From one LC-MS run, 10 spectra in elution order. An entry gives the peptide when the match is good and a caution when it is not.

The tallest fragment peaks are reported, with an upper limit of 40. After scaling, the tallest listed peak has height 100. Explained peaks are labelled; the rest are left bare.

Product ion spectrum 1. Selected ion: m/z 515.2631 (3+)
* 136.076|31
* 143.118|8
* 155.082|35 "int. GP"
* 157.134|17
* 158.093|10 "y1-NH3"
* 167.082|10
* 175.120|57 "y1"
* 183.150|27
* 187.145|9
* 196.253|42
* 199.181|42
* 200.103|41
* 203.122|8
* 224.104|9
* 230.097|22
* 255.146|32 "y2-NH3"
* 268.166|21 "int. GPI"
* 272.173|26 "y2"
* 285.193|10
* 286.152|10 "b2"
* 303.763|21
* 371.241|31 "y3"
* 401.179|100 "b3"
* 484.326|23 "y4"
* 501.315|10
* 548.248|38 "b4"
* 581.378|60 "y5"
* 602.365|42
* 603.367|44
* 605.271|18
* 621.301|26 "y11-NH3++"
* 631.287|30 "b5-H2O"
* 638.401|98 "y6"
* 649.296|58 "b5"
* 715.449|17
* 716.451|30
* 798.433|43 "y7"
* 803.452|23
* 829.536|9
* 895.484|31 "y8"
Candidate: REDFTPC[Carbamidomethyl]GPIVPR
Est. probability: 0.99
Intensity explained: 60%; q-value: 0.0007; Protein: Peptidoglycan-recognition protein (LOC100071074, F6QB61); Position in protein: 22-34; Taxon: Equus caballus

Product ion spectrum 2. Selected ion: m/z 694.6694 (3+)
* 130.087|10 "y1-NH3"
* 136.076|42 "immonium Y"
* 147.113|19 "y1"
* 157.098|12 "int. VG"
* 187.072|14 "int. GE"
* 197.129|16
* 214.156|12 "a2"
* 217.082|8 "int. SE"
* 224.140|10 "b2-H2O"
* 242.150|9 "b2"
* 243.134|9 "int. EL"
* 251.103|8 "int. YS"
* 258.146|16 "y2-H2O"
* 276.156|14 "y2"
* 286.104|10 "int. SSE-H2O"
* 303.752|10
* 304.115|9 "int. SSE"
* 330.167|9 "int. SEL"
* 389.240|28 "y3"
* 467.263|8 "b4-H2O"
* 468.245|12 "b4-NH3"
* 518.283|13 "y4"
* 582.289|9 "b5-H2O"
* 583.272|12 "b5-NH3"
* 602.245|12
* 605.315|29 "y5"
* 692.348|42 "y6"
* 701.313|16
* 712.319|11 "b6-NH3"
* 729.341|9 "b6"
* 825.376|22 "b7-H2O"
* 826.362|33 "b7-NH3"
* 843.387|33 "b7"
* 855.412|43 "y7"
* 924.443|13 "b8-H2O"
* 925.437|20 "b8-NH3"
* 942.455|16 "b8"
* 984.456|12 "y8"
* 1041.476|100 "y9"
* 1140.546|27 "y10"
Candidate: QLKDN[Deamidated]ENVVGEYSSELEK
Est. probability: 0.95
Intensity explained: 93%; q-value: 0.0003; Protein: Fibrinogen beta chain (FGB, F6PH38); Position in protein: 165-182; Taxon: Equus caballus

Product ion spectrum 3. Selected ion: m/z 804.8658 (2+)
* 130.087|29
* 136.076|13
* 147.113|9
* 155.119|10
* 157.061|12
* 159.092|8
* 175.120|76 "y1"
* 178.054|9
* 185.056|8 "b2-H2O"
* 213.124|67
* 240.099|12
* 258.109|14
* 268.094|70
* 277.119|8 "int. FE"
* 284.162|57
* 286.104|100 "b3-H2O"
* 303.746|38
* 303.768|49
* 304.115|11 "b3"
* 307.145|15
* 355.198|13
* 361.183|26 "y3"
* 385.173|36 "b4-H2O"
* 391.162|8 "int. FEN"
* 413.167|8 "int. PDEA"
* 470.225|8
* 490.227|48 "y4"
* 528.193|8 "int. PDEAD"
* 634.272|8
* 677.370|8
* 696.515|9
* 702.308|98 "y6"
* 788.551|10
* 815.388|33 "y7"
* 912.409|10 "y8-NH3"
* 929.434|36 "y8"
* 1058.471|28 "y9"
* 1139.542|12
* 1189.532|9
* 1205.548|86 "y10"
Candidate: DSTVFENLPDEADR with an M+1 precursor
Est. probability: 0.99
Intensity explained: 56%; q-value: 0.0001; Protein: Lactotransferrin (LTF, O77811); Position in protein: 217-230; Taxon: Equus caballus

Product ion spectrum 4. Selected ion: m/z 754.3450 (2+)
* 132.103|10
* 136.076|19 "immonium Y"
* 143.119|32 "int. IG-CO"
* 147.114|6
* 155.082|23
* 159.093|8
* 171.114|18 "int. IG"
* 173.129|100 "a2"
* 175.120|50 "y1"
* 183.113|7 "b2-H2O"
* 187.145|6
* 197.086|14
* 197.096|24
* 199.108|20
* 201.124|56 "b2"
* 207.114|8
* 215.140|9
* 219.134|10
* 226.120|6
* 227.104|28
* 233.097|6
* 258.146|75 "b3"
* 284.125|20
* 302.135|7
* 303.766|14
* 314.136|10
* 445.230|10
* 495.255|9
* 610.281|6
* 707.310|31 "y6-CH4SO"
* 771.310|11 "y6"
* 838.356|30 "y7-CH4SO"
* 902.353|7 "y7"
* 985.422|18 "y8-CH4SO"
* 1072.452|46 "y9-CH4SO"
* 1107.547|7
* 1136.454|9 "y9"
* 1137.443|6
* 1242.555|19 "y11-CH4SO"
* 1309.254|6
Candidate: SIGISFMGNYM[Oxidation]DR with an M+1 precursor
Est. probability: 0.90
Other possibilities: SIGISFM[Oxidation]GNYMDR with an M+1 precursor (0.10)
The doubt is over which residue is modified.
Intensity explained: 66%; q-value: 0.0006

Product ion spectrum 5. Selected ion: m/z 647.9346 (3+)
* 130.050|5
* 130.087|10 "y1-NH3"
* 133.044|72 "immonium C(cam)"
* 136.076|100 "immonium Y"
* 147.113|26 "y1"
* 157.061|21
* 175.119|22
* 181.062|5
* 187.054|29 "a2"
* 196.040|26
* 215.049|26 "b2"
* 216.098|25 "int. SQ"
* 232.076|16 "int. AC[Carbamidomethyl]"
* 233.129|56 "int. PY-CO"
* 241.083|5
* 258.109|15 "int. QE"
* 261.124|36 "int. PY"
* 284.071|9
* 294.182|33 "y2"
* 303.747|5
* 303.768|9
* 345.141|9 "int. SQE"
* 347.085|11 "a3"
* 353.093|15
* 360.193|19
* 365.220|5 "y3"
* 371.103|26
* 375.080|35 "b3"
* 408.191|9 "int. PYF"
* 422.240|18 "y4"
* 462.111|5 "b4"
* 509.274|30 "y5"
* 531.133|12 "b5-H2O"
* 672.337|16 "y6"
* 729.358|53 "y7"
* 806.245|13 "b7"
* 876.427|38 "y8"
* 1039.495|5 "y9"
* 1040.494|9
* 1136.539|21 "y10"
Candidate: C[Pyro-carbamidomethyl]AC[Carbamidomethyl]SSQEPYFGYSGAFK
Est. probability: 0.75

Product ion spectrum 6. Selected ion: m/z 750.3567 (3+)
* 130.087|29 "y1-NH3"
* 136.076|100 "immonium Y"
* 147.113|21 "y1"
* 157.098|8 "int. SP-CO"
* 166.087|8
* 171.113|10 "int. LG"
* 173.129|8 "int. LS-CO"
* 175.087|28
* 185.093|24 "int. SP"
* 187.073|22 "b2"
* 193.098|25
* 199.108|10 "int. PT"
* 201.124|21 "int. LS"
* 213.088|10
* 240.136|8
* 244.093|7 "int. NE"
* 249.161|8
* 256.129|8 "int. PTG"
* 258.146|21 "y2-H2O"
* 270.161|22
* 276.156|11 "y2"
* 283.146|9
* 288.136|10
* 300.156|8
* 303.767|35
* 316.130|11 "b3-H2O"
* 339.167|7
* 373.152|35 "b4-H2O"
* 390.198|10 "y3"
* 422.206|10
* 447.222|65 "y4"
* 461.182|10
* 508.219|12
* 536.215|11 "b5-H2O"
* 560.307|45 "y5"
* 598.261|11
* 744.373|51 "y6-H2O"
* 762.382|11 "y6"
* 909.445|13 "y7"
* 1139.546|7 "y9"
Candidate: EGFGYLSPTGTTEFW[Oxidation]LGNEK
Est. probability: 0.40

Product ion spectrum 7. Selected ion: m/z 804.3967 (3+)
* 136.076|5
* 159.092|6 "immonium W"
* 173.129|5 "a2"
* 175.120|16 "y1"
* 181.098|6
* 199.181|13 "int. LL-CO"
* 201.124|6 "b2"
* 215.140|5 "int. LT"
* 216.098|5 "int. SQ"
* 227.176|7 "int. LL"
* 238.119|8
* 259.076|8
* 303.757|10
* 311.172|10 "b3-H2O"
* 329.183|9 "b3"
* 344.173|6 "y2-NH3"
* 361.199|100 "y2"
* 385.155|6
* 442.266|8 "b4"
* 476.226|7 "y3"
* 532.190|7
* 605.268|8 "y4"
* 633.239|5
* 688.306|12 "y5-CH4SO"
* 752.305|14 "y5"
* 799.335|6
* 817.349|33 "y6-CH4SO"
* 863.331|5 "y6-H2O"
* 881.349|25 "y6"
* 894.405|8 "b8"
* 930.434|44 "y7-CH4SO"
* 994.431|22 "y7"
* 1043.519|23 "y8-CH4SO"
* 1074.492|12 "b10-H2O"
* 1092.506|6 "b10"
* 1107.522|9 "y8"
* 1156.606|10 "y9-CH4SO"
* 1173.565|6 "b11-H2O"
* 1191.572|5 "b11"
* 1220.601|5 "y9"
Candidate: ISQLTMM[Dioxidation]GPTVLLIEM[Oxidation]EDWR
Est. probability: 0.45
Other possibilities: ISQLTM[Dioxidation]MGPTVLLIEM[Oxidation]EDWR (0.40)
The doubt is over which residue is modified.
Protein: Fibrinogen beta chain (FGB, F6PH38); Position in protein: 333-352; Taxon: Equus caballus

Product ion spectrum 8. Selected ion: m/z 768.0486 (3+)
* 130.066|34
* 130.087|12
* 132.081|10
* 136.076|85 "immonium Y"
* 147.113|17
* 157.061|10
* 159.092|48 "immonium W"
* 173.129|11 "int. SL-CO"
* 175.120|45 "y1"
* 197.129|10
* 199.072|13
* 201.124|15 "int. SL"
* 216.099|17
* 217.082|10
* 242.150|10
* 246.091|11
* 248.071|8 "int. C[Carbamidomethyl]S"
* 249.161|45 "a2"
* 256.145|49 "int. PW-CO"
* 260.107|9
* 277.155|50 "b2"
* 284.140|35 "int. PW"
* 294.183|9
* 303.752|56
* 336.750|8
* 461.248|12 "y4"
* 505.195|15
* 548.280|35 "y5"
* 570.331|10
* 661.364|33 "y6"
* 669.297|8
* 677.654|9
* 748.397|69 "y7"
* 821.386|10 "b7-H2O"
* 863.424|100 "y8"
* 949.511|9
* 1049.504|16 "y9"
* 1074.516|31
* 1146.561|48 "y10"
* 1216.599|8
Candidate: LYITTC[Carbamidomethyl]SFVAPWN[Deamidated]SLSSAQR
Est. probability: 0.90
Intensity explained: 69%; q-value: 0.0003; Protein: Metalloproteinase inhibitor 1 (TIMP1, O02722); Position in protein: 117-136; Taxon: Equus caballus

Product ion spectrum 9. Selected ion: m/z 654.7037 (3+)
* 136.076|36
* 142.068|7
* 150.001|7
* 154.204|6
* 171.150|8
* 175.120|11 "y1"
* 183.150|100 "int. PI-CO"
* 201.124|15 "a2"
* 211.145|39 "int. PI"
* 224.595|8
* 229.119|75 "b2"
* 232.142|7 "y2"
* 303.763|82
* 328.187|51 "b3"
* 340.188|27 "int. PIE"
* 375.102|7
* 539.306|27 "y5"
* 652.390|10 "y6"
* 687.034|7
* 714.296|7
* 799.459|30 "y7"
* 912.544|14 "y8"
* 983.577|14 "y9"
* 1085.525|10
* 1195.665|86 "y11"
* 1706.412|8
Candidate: IDVVPIEPDALFLGLHGR with an M+1 precursor
Est. probability: 0.99
Intensity explained: 73%; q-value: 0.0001; Protein: Interleukin-1 receptor antagonist protein (IL1RN, O18999); Position in protein: 71-88; Taxon: Equus caballus

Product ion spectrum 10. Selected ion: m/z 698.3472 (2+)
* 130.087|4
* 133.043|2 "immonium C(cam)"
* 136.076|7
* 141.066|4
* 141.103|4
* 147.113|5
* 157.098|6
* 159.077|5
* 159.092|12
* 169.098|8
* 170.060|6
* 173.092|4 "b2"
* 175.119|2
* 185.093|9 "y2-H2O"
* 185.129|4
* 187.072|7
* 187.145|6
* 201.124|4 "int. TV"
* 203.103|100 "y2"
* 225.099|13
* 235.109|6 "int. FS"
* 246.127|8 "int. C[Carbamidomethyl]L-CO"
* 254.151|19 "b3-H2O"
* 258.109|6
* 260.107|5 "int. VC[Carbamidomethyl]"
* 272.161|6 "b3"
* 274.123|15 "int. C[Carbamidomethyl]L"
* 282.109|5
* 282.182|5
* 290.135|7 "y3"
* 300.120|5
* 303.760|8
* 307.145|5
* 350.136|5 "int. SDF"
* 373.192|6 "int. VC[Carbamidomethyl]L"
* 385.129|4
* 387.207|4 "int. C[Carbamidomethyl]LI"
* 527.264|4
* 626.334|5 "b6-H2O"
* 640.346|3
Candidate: ATVVC[Carbamidomethyl]LISDFSPS
Est. probability: 0.65

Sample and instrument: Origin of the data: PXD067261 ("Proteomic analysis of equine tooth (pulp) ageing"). This sample is of Equus caballus origin. nanoLC C18 90-min gradient, Q Exactive HF data-dependent top-16 HCD, label-free quantification. The sample: material: dental pulp of cheek tooth; extract: guanidine hydrochloride extract. Digest: trypsin. The measurements were made on Q Exactive HF.